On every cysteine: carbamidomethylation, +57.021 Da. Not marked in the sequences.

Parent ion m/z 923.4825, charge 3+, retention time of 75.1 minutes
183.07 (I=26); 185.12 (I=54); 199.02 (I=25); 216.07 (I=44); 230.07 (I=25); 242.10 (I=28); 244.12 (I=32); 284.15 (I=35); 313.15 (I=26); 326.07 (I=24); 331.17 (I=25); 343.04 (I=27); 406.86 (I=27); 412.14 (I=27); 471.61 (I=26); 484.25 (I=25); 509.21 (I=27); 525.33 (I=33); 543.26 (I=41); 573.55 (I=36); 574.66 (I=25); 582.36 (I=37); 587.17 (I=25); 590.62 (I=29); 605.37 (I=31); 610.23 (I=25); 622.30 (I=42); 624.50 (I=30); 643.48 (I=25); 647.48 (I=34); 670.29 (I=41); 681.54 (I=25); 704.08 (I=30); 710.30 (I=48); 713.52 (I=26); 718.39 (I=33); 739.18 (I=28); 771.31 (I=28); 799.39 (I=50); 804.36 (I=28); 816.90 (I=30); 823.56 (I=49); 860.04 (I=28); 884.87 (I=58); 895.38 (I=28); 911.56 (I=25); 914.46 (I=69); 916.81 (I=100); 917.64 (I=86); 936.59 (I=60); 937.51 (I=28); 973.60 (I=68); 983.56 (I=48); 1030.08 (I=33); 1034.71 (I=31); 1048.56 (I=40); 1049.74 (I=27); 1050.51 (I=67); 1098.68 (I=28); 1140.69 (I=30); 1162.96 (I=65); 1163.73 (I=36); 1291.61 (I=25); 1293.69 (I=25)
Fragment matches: 185.12 -> y1; 284.15 -> y2; 670.29 -> y5; 799.39 -> y6; 914.46 -> y7; 1050.51 -> y8; 582.36 -> y9^2+; 1291.61 -> y10; 973.60 -> y16^2+; 1030.08 -> y17^2+; 1098.68 -> y18^2+; 1162.96 -> y19^2+; 230.07 -> b2; 331.17 -> b3; 710.30 -> b6; 823.56 -> b7; 412.14 -> b7^2+; 936.59 -> b8; 1293.69 -> b11; 647.48 -> b11^2+; 704.08 -> b12^2+; 313.15 -> b3-H2O; 937.51 -> b8 iso1
Leading candidate: DNTIEHLLPLFLAQLK[+8.0142]DECPEVR[+10.0083]
Probability: 99%
Monoisotopic mass: 2767.4334 Da; Precursor mass error: -2.8 ppm; Bond coverage: 17 of 22; Observed mass: 2767.426 Da

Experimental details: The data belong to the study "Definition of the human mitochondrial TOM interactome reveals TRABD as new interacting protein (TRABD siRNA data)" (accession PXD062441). Organism of origin: Homo sapiens. Sample conditions: strain: HEK293 Flp-In T-REx; material: whole cell lysate; medium: SILAC DMEM high glucose with 10% dialyzed FBS; time: 72 h after siRNA transfection; silac mix: TRABD siRNA versus non-targeting siRNA. Digestion: trypsin. Instrument used: Orbitrap Ascend. Fragmentation used: HCD. Low-resolution MS/MS; allow 0.5 m/z on fragment masses.